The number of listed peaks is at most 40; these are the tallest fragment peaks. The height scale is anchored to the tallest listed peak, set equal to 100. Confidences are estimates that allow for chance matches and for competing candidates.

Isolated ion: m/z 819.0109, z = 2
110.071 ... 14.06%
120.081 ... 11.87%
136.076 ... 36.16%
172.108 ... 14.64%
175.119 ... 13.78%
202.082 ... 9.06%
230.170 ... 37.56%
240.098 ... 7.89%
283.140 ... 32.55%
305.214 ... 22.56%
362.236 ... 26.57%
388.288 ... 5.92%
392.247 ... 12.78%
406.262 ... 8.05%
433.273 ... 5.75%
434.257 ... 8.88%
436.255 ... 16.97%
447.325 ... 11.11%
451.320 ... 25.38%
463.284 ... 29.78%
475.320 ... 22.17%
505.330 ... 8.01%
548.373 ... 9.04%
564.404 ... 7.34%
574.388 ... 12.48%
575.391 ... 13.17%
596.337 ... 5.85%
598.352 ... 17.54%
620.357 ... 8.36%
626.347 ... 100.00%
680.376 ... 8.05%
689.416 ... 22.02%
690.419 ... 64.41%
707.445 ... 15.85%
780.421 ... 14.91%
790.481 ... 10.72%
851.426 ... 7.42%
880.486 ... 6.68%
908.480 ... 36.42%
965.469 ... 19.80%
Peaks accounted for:
y(1) +K[TMTpro] 451.32
y(2) +I 564.40
cleaved tag 305.21
Candidate: [TMTpro]-IEAGIERIK[TMTpro]
Certainty: 35%
Runners-up: [TMTpro]-EIQIVLEGK[TMTpro] (prob. 15%); [TMTpro]-VAVLEQEIK[TMTpro] (prob. 10%)
Neutral mass: 1636.007 Da

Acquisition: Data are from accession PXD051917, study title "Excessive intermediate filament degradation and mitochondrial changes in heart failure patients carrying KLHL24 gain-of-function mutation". Derived from Homo sapiens. The digest was prepared with trypsin. Recorded with HCD fragmentation (instrument: Orbitrap Exploris 480).